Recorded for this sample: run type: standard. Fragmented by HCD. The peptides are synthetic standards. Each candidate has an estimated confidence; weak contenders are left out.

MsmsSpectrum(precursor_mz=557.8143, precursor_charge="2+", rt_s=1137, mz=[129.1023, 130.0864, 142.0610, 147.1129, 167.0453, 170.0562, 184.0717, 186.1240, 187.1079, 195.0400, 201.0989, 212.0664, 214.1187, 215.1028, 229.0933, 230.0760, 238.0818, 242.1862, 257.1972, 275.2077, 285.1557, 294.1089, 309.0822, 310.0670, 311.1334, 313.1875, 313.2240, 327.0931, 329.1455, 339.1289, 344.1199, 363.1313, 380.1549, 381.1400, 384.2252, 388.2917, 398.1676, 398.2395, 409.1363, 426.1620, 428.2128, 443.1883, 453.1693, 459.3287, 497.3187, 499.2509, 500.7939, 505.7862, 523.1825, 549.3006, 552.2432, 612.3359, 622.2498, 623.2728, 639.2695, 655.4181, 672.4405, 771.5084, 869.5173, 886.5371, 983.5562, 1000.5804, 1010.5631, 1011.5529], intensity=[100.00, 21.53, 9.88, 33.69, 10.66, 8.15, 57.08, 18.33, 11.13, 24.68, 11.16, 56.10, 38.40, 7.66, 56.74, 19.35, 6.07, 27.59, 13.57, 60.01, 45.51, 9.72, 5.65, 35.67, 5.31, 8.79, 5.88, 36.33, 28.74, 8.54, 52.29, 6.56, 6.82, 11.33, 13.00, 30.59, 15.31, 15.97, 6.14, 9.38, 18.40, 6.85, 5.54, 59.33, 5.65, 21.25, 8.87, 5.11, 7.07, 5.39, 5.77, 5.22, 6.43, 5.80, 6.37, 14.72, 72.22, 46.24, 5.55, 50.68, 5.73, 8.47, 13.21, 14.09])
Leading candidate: NNDVNVALKK
Confidence: 0.99
Mods: none; Elemental formula: C47H83N15O16; Error: -0.2 ppm; Measured neutral mass: 1113.614 Da
What each peak is:
y(1)-H2O+ 129.1023
y(6)+ 672.4405
y(2)+ 275.2077
y(4)+ 459.3287
b(2)+ 229.0933
b(2)-NH3+ 212.0664
b(3)+ 344.1199
y(8)+ 886.5371
y(7)+ 771.5084
int. NVA 285.1557
int. VN 214.1187
b(3)-NH3+ 327.0931
y(1)+ 147.1129
y(3)+ 388.2917
int. NDV 329.1455
int. LK 242.1862
y(1)-NH3+ 130.0864
int. ND 230.0760
int. DVNV 428.2128
int. VN-CO 186.1240
int. NVAL 398.2395
y(6)-NH3+ 655.4181
y(2)-H2O+ 257.1972
int. VNVA 384.2252
a(2)+ 201.0989
int. DV-CO 187.1079
b(4)-NH3+ 426.1620
y(9)++ 500.7939
int. VNV 313.1875
y(9)+ 1000.5804
int. DV 215.1028
b(4)+ 443.1883
b(6)-NH3+ 639.2695
int. ALK 313.2240
y(9)-NH3+ 983.5562
y(8)-NH3+ 869.5173
prec-NH3++ 549.3006